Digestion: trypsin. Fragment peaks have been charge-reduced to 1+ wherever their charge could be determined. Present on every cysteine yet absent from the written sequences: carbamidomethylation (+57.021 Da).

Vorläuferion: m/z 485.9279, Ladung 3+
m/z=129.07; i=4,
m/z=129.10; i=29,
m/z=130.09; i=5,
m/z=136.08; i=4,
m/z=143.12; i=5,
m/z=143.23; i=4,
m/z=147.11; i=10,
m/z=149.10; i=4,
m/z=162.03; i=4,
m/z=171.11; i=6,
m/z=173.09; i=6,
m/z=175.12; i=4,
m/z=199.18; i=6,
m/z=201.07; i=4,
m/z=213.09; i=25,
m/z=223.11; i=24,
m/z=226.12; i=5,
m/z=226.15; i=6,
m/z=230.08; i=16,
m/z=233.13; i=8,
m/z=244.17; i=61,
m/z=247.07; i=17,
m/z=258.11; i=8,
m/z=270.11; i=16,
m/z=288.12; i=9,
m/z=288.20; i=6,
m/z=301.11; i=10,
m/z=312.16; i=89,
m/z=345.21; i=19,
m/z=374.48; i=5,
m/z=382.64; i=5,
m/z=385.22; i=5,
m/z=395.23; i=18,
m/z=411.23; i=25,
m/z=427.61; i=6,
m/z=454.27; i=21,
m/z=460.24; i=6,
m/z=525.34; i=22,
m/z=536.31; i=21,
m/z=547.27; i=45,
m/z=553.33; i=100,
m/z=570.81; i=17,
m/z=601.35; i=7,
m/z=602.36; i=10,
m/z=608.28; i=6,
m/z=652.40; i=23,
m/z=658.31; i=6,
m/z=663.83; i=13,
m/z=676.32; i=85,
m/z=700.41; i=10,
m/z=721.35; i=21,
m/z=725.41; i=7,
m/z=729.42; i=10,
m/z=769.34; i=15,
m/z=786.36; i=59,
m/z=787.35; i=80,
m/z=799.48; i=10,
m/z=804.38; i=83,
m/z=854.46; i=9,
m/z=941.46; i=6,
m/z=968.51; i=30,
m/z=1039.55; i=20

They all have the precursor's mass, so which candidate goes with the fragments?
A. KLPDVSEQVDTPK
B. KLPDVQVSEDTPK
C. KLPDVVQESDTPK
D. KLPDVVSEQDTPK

C - KLPDVVQESDTPK. Tally of matched b and y ions: 6 for A, 7 for B, 10 for C and 8 for D.

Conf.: 99%
Ions assigned: 129.10 y1-H2O; 130.09 y1-NH3; 147.11 y1; 213.09 PD internal; 244.17 y2; 312.16 PDV internal; 345.21 y3; 411.23 PDVV internal; 454.27 b4; 460.24 y4; 525.34 a5; 536.31 b5-NH3; 547.27 y5; 553.33 b5; 652.40 b6; 658.31 y6-H2O; 676.32 y6; 786.36 y7-H2O; 787.35 y7-NH3; 804.38 y7